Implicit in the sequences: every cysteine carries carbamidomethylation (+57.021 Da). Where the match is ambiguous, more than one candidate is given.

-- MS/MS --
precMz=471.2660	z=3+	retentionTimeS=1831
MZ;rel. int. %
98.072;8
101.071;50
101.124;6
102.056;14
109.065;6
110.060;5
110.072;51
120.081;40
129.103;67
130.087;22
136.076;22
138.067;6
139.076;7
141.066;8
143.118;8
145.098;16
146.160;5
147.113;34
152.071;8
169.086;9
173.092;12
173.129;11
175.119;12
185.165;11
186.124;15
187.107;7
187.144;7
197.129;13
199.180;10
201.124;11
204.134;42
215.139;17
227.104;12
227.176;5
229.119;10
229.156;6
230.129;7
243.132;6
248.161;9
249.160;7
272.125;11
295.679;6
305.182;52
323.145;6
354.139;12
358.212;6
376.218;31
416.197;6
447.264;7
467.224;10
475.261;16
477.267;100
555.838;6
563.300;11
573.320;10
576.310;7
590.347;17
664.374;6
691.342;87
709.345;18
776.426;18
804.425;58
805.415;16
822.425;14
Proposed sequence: ELLHTDLITATGK
Confidence in the match: firm, 99%
Calculated mass: 1410.7718 Da
Precursor mass error: +3.1 ppm
Backbone bonds with an ion: 8 of 12
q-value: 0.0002
Protein: Dihydroxy-acid dehydratase (ilvD, B0MCE3)
Position in protein: 330-342
Species: Anaerostipes caccae
Measured neutral mass: 1410.776 Da
Peak labels:
mz,ion
102.056,a1
110.072,Imm-H
129.103,y1-18
130.087,y1-17
145.098,int TA-28
147.113,y1
173.092,int TA
186.124,y2-18
187.107,y2-17
199.180,int LL-28
201.124,int DL-28
204.134,y2
215.139,a2
227.176,int LL
229.119,int DL
230.129,y5-18(2+)
243.132,b2
295.679,y6(2+)
305.182,y3
354.139,int HTD
358.212,y4-18
376.218,y4
467.224,int LHTD
475.261,b4-18
477.267,y5
573.320,y6-17
576.310,b5-18
590.347,y6
691.342,b6-18
709.345,b6
804.425,b7-18
822.425,b7

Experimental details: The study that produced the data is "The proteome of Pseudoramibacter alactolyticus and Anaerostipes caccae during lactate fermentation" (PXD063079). The study's record names Anaerostipes caccae and Pseudoramibacter alactolyticus. The sample: material: cells; time: mid-exponential phase. The proteins had been digested by trypsin. Tandem mass spectra were obtained on Q Exactive by means of HCD fragmentation.